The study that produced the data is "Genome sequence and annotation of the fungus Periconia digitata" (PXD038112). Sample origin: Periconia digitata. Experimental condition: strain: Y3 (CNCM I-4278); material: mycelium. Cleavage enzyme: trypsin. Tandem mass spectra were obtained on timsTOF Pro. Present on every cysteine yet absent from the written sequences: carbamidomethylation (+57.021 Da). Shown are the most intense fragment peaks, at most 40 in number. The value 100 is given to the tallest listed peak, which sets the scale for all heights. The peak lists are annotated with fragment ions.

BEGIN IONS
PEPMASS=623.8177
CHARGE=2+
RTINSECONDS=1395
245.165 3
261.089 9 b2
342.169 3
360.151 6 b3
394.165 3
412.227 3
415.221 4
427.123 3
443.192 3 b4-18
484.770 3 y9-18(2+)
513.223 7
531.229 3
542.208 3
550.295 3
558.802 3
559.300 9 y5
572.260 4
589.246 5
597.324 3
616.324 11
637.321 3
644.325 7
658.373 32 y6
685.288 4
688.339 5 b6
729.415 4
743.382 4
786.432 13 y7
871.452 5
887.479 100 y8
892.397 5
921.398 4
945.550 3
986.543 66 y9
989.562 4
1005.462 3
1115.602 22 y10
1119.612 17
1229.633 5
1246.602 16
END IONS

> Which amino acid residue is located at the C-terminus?
K, lysine.

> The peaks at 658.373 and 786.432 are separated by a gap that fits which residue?
The residue mass of glutamine (Q) is 128.059, which matches the gap of 128.059.

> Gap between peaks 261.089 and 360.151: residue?
Gap 99.062: valine (V), residue mass 99.068.

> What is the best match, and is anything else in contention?
MEVTQVSDLPK
Certainty: secure, 99%